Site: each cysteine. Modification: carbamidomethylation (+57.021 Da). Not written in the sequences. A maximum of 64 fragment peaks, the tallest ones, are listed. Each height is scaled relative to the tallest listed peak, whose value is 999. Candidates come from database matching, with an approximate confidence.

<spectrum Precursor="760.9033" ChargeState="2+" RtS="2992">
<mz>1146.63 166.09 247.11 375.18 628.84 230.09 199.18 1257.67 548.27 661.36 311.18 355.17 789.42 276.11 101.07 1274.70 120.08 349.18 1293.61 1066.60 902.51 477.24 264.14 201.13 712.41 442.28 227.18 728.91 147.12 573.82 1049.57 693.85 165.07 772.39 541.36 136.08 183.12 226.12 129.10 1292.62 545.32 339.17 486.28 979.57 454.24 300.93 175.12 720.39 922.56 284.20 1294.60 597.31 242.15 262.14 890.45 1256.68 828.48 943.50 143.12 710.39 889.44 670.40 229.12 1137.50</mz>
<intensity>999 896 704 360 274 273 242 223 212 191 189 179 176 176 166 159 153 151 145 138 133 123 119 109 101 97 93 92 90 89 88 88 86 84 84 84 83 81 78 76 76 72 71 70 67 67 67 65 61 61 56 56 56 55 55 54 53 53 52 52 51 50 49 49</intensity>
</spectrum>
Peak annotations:
y1	147.12
y2	262.14
y3	349.18
y4	477.24
y5	548.27
y6	661.36
y7	789.42
y8	902.51
y10	1146.63
y10²⁺	573.82
y11	1274.70
b2	247.11
b3	375.18
y1-H2O	129.10
y7-NH3	772.39
y11-H2O	1256.68
y11-NH3	1257.67
y11-H2O²⁺	628.84
b2-CH4SO	183.12
b3-CH4SO	311.18
parent-CH4SO²⁺	728.91
internal QP	226.12
internal LQ	242.15
internal M[Oxidation]Q	276.11
internal QPFL	486.28
imm Q	101.07
imm F	120.08
Candidate: VM[Oxidation]QPFLQLAQSDK
Match confidence: near certain
Elemental formula: C67H109N17O21S
Theoretical neutral mass: 1519.7705 Da
Explained intensity: 56%
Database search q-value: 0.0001
Neutral mass: 1519.792 Da
Order not shown by the fragments: V1-M2, P4-F5

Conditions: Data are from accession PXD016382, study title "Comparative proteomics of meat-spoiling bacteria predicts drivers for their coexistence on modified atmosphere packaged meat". The sample: material: bacterial cells; medium: meat simulation medium; time: exponential growth phase. Digestion was done with trypsin. Fragment spectra were generated by HCD and measured on Q Exactive HF-X.